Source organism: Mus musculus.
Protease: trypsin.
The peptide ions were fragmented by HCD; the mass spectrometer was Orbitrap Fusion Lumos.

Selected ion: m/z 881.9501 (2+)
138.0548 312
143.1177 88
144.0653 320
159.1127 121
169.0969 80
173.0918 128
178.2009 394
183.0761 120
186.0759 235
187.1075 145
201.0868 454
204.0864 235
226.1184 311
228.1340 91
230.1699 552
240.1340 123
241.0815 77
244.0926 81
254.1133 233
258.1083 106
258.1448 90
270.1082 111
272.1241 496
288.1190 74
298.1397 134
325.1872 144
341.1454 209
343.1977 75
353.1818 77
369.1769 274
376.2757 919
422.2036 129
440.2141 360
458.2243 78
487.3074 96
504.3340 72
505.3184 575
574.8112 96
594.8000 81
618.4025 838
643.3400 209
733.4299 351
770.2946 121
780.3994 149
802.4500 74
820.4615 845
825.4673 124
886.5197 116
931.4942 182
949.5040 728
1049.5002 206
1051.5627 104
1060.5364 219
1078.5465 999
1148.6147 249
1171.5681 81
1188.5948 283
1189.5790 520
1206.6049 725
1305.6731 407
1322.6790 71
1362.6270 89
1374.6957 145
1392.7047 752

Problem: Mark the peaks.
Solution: 376.2757 (y1) | 505.3184 (y2) | 618.4025 (y3) | 733.4299 (y4) | 820.4615 (y5) | 949.5040 (y6) | 1078.5465 (y7) | 1206.6049 (y8) | 1305.6731 (y9) | 1392.7047 (y10) | 201.0868 (b2) | 272.1241 (b3) | 458.2243 (b5) | 487.3074 (y2-H2O) | 802.4500 (y5-H2O) | 931.4942 (y6-H2O) | 1060.5364 (y7-H2O) | 1188.5948 (y8-H2O) | 1189.5790 (y8-NH3) | 594.8000 (y8-H2O++) | 1374.6957 (y10-H2O) | 183.0761 (b2-H2O) | 254.1133 (b3-H2O) | 353.1818 (b4-H2O) | 440.2141 (b5-H2O) | 173.0918 (a2) | 159.1127 (internal VS-CO) | 169.0969 (internal VS-H2O) | 187.1075 (internal VS) | 228.1340 (internal VQ) | 240.1340 (internal AVS-H2O) | 258.1083 (internal QE) | 258.1448 (internal AVS) | 230.1699 (intact tag)

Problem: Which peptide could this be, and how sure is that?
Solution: EAAVSVQEESDLEK[TMT6plex], almost certain

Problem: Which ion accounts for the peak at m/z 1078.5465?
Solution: Ion y7 is the peak at m/z 1078.5465: the last 7 residues (EESDLEK), charge 1+.